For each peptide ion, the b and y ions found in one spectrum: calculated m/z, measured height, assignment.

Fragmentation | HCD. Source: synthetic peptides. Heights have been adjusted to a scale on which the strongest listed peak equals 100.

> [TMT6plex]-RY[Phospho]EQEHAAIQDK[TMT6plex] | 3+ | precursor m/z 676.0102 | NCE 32
376.276 25 y1
491.303 13 y2
506.293 21 y7++
576.755 69 b6++
612.274 79 b7++
619.361 46 y3
647.793 100 b8++
704.335 44 b9++
732.445 37 y4
803.482 35 y5
825.877 22 b11++
874.520 17 y6
1015.445 11 b5

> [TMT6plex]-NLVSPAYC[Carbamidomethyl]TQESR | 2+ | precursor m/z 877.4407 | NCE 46
175.119 22 y1
262.151 26 y2
344.213 100 b1
391.194 9 y3
457.297 49 b2
519.252 3 y4
556.366 23 b3
620.300 4 y5
643.398 20 b4
780.331 3 y6
811.488 10 b6
943.394 2 y7
974.551 2 b7
1014.431 1 y8
1111.484 5 y9
1198.516 3 y10
1297.584 1 y11

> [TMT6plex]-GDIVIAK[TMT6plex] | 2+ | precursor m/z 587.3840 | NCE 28
287.192 9 b1
376.276 29 y1
402.219 100 b2
447.313 44 y2
515.303 39 b3
560.397 53 y3
614.371 53 b4
659.465 45 y4
727.455 31 b5
772.549 59 y5
798.492 17 b6
887.576 11 y6

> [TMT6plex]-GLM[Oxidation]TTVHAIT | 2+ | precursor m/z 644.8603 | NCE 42
120.066 2 y1
233.150 1 y2
287.192 12 b1
400.276 48 b2
441.246 4 y4
493.271 13 b7++
528.789 1 b8++
547.311 29 b3
648.359 30 b4
749.406 100 b5
848.475 81 b6

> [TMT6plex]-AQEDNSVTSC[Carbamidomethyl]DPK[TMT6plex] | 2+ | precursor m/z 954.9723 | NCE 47
301.207 42 b1
376.276 29 y1
429.266 23 b2
473.328 100 y2
558.308 10 b3
588.355 1 y3
673.335 24 b4
787.378 11 b5
874.410 8 b6
973.479 2 b7

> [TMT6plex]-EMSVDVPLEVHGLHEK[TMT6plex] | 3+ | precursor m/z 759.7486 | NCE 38
321.692 13 y3++
359.213 11 b1
376.276 29 y1
378.234 3 y4++
406.745 11 y5++
475.274 29 y6++
490.253 10 b2
505.318 31 y2
524.809 6 y7++
577.285 13 b3
589.330 3 y8++
642.377 40 y3
676.354 10 b4
694.398 8 y10++
733.382 5 b11++
743.933 5 y11++
755.461 16 y4
761.892 11 b12++
791.381 100 b5
812.483 40 y5
818.434 3 b13++
890.449 74 b6
949.542 19 y6
987.502 3 b7
1048.610 5 y7
1100.586 5 b8
1177.653 5 y8
1229.629 15 b9
1328.697 8 b10
1387.790 5 y10

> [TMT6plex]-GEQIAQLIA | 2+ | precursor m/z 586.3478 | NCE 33
203.139 18 y2
316.223 2 y3
416.234 2 b2
544.293 38 b3
657.377 56 b4
728.414 42 b5
856.473 100 b6
969.557 37 b7

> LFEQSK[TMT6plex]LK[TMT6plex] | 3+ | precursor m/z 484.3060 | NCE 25
261.160 19 b2
376.276 15 y1
390.202 4 b3
423.812 11 y3++
467.328 33 y4++
481.779 3 b6++
489.360 16 y2
518.261 1 b4
531.358 42 y5++
538.321 1 b7++
595.879 100 y6++
669.413 24 y7++

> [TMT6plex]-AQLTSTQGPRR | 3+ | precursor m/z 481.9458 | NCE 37
175.119 60 y1
243.151 13 y4++
301.207 20 b1
357.704 7 y6++
401.220 6 y7++
428.273 8 y3
429.266 100 b2
485.294 17 y4
542.350 58 b3
572.315 18 y10++
613.353 10 y5
635.359 25 b10++
643.398 33 b4
714.401 9 y6
730.430 22 b5
831.477 7 b6

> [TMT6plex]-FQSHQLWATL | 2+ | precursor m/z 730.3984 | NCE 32
233.150 6 y2
377.239 1 b1
429.227 100 b5++
485.769 76 b6++
490.266 2 y4
505.297 2 b2
578.809 22 b7++
592.329 5 b3
614.327 49 b8++
664.851 6 b9++
729.388 15 b4
857.447 12 b5
970.531 10 b6
1156.610 1 b7

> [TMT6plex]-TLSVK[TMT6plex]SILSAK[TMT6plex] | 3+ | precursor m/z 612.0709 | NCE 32
534.345 50 y3
594.392 100 b7++
647.429 100 y4
650.934 100 b8++

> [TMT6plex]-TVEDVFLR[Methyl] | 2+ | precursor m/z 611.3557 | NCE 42
189.135 67 y1
302.219 5 y2
331.218 18 b1
430.286 11 b2
449.287 4 y3
548.355 50 y4
559.329 11 b3
663.382 10 y5
674.356 100 b4
773.424 45 b5
792.425 7 y6
891.493 10 y7
920.493 23 b6
1033.577 3 b7

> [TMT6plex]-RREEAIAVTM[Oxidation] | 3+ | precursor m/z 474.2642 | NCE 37
166.053 37 y1
267.101 12 y2
271.690 5 b2++
336.211 2 b3++
400.732 13 b4++
436.251 21 b5++
492.793 46 b6++
528.312 100 b7++
577.846 24 b8++
628.370 2 b9++
871.495 1 b5
984.579 2 b6
1055.616 5 b7